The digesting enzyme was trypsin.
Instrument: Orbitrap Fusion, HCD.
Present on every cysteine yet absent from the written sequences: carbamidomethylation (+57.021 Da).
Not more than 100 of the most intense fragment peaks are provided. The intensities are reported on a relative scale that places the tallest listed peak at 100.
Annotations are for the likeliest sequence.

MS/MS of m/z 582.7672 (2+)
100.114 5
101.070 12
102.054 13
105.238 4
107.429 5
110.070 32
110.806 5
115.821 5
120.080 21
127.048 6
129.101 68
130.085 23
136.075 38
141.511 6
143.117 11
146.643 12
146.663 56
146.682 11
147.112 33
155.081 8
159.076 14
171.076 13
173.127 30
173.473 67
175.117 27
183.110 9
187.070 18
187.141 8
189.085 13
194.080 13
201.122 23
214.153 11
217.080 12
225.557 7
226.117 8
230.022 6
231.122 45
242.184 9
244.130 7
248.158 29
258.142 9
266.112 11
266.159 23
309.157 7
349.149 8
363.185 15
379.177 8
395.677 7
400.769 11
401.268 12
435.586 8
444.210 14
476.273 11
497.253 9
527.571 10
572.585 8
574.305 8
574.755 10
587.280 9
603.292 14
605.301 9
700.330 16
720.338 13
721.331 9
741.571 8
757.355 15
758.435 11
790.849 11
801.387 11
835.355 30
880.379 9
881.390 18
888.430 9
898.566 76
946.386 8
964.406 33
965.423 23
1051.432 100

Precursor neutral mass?
1163.520 Da, calculated as (m/z − 1.00728) × 2.

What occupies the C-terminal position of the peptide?
K, that is, lysine.

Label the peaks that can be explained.
147.112 y1+ +K, 248.158 y2+ +T, 363.185 y3+ +D, 476.273 y4+ +I, 605.301 y5+ +E, 720.338 y6+ +D, 835.355 y7+ +D, 964.406 y8+ +E, 1051.432 y9+ +S, 201.122 b2+ +IS, 129.101 y1-H2O+, 130.085 y1-NH3+, 946.386 y8-H2O+, 183.110 b2-H2O+, 173.127 a2+, 102.054 imm. E

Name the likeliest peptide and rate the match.
ISEDDEIDTK
Estimated probability: 0.99

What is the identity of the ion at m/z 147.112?
The ion y1+ accounts for m/z 147.112: the last residue (K), charge 1+.

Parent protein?
Astrocytic phosphoprotein PEA-15 (ROHU_004223, A0A498NPD4), residues 209 to 218 (not unique: other genes encoding it, 1).

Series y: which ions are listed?
y1, y2, y3, y4, y5, y6, y7, y8 and y9.